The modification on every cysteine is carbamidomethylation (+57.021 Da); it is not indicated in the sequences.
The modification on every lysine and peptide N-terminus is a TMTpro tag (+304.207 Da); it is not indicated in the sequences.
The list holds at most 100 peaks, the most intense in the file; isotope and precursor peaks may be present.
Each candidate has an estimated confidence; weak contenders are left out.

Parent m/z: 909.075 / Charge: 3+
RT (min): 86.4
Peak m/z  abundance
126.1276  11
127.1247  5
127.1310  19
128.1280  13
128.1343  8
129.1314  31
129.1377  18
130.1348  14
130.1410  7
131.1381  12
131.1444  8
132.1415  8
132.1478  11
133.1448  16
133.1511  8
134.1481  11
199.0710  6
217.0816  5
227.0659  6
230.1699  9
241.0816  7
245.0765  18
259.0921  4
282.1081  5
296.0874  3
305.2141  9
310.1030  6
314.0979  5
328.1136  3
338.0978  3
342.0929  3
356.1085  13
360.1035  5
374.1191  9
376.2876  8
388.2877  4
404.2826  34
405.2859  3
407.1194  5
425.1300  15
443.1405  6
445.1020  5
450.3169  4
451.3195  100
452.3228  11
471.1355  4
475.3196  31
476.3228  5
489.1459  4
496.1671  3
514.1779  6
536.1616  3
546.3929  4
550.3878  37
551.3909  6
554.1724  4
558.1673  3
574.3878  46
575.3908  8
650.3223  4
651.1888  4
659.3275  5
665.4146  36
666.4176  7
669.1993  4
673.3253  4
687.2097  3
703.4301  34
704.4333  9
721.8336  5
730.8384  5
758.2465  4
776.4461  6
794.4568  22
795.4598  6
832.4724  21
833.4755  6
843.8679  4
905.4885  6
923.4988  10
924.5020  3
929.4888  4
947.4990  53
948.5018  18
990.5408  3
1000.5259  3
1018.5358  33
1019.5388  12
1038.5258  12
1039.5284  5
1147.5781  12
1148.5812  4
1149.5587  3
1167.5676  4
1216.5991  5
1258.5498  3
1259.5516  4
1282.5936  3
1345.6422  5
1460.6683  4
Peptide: VAVEEDAES[+79.9663]EDEDEEDVK
Confidence: firm, 99%
Close rivals: none in contention
Chemical formula: C97[13C]14H176N21[15N]4O51P
Theoretical neutral mass: 2724.2036 Da
Bonds covered: 16 of 17
Species: Mus musculus
Specificity: one end was not made by the enzyme
Order not fixed by the main ion series: S9-E10
Annotated peaks:
* 451.3195 = y1
* 550.3878 = y2
* 665.4146 = y3
* 794.4568 = y4
* 923.4988 = y5
* 1038.5258 = y6
* 1167.5676 = y7
* 1282.5936 = y8
* 404.2826 = b1
* 475.3196 = b2
* 574.3878 = b3
* 703.4301 = b4
* 832.4724 = b5
* 947.4990 = b6
* 1018.5358 = b7
* 1147.5781 = b8
* 776.4461 = y4-H2O
* 905.4885 = y5-H2O
* 1149.5587 = y7-H2O
* 929.4888 = b6-H2O
* 1000.5259 = b7-H2O
* 1216.5991 = b9-H3PO4
* 1345.6422 = b10-H3PO4
* 1460.6683 = b11-H3PO4
* 376.2876 = a1
* 546.3929 = a3
* 990.5408 = a7
* 217.0816 = internal ED-CO
* 227.0659 = internal ED-H2O
* 241.0816 = internal EE-H2O
* 245.0765 = internal ED
* 259.0921 = internal EE
* 342.0929 = internal DED-H2O
* 356.1085 = internal EED-H2O
* 360.1035 = internal DED
* 374.1191 = internal EED
* 489.1459 = internal EDED
* 305.2141 = tag ion
* 126.1276 = reporter
* 127.1247 = reporter
* 127.1310 = reporter
* 128.1280 = reporter
* 128.1343 = reporter
* 129.1314 = reporter
* 129.1377 = reporter
* 130.1348 = reporter
* 130.1410 = reporter
* 131.1381 = reporter
* 131.1444 = reporter
* 132.1415 = reporter
* 132.1478 = reporter
* 133.1448 = reporter
* 133.1511 = reporter
* 134.1481 = reporter
* 405.2859 = b1 M+1
* 452.3228 = y1 M+1
* 476.3228 = b2 M+1
* 551.3909 = y2 M+1
* 575.3908 = b3 M+1
* 666.4176 = y3 M+1
* 704.4333 = b4 M+1
* 795.4598 = y4 M+1
* 833.4755 = b5 M+1
* 924.5020 = y5 M+1
* 948.5018 = b6 M+1
* 1019.5388 = b7 M+1
* 1039.5284 = y6 M+1
* 1148.5812 = b8 M+1

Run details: The origin of the sample is Mus musculus. Experimental condition: material: pancreas tissue; extract: phosphopeptide enrichment (Fe-NTA). The peptides come from proteins digested with trypsin. Fragment spectra were generated by HCD and measured on Orbitrap Fusion Lumos.